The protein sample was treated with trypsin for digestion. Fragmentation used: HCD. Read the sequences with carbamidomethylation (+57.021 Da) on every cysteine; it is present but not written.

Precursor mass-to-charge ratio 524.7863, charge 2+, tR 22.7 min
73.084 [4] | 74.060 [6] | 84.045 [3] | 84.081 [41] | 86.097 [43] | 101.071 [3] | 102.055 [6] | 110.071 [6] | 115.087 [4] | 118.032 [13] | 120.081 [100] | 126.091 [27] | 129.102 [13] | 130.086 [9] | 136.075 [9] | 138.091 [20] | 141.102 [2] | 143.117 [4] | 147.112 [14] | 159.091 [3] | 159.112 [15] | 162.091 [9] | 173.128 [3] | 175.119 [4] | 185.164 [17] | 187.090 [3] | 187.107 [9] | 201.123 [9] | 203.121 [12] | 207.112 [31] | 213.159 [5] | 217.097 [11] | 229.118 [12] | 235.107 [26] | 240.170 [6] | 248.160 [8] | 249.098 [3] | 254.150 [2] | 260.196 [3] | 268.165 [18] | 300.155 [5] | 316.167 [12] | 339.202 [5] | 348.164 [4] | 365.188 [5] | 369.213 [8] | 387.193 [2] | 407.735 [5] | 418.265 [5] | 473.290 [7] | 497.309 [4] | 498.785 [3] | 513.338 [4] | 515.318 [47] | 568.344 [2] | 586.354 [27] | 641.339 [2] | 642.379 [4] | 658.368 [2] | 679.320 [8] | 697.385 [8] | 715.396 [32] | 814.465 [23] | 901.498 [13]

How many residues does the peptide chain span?
9 residues.

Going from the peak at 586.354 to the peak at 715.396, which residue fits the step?
The interval measures 129.042 and matches glutamate (E), residue mass 129.043.

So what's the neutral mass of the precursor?
The m/z less the proton mass (1.00728), all multiplied by 2, is 1047.558 Da.

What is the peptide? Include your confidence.
FSVEAPK(ac)TK
Match probability: 0.90

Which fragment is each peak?
imm. F at 120.081, y4 at 515.318, imm. K-NH3 at 84.081, y6 at 715.396, a2 at 207.112, y5 at 586.354, imm. K(ac)-NH3 at 126.091, b2 at 235.107, y7 at 814.465, internal PK(ac) at 268.165, internal SV-CO at 159.112, y1 at 147.112, y1-H2O at 129.102, y8 at 901.498, b3-H2O at 316.167, internal VE at 229.118, b2-H2O at 217.097, internal VE-CO at 201.123, y1-NH3 at 130.086, internal SV at 187.107, internal PK(ac)T at 369.213, y6-H2O at 697.385, y2 at 248.160, imm. E at 102.055, imm. T at 74.060, internal PK(ac)-CO at 240.170, y7^2 at 407.735, y3 at 418.265, internal APK(ac) at 339.202, internal VEA at 300.155, imm. K(ac) at 143.117, y4-H2O at 497.309, imm. E-H2O at 84.045, y5-H2O at 568.344